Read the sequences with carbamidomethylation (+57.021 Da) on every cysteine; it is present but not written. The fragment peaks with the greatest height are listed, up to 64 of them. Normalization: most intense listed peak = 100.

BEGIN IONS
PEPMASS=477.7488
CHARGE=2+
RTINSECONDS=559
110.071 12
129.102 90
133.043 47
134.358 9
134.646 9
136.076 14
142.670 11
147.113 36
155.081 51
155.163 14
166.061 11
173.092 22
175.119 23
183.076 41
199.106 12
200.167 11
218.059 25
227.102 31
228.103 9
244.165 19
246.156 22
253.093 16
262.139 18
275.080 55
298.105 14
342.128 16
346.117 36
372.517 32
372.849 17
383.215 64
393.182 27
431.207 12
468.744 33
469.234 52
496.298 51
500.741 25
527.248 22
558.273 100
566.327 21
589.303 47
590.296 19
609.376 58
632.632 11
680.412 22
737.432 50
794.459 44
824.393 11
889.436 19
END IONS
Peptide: CGGALIHAR (99%)
Calculated monoisotopic mass: 953.4865 Da
Mass error: -3.6 ppm
Intensity explained: 42%
Matched peaks: imm. H = 110.071, a1 = 133.043, y1 = 175.119, b2 = 218.059, y2 = 246.156, b3 = 275.080, b4 = 346.117, y3 = 383.215, precursor-H2O²⁺ = 468.744, precursor-NH3²⁺ = 469.234, y4 = 496.298, y5 = 609.376, y6 = 680.412, y7 = 737.432, y8 = 794.459

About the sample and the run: This one is from Homo sapiens. Experimental condition: material: colon biopsy tissue; clinical group: severe ulcerative colitis; treatment: none (no infliximab history). Digestion enzyme: trypsin. How were the spectra acquired? On Orbitrap Exploris 480, using HCD.